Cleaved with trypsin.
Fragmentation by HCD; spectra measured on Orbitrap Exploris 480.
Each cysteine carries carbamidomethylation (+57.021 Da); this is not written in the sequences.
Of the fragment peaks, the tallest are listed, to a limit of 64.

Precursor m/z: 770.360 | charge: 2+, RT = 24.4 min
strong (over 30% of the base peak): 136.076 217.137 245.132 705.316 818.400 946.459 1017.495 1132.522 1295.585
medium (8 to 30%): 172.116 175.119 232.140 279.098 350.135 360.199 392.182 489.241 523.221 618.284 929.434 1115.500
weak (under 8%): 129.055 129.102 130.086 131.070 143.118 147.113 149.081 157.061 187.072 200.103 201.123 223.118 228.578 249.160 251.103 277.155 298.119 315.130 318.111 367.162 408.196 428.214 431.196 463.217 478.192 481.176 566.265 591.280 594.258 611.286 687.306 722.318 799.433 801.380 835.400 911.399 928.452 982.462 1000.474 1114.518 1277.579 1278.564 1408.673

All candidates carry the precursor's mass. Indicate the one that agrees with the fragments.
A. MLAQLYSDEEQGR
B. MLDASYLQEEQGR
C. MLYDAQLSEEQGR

C, i.e. MLYDAQLSEEQGR.

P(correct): 0.99
Marked peaks: 136.08 = Imm-Y | 175.12 = y1 | 187.07 = internal DA | 200.10 = internal AQ | 201.12 = internal LS | 217.14 = a2 | 232.14 = y2 | 245.13 = b2 | 249.16 = internal LY-CO | 251.10 = internal YD-CO | 277.16 = internal LY | 279.10 = internal YD | 315.13 = internal DAQ | 350.14 = internal YDA | 360.20 = y3 | 392.18 = internal LYD | 408.20 = b3 | 428.21 = internal DAQL | 463.22 = internal LYDA | 478.19 = internal YDAQ | 489.24 = y4 | 523.22 = b4 | 566.27 = a5 | 594.26 = b5 | 618.28 = y5 | 687.31 = y6-H2O | 705.32 = y6 | 722.32 = b6 | 801.38 = y7-NH3 | 818.40 = y7 | 835.40 = b7 | 928.45 = y8-H2O | 929.43 = y8-NH3 | 946.46 = y8 | 1000.47 = y9-NH3 | 1017.50 = y9 | 1114.52 = y10-H2O | 1115.50 = y10-NH3 | 1132.52 = y10 | 1277.58 = y11-H2O | 1278.56 = y11-NH3 | 1295.59 = y11 | 1408.67 = y12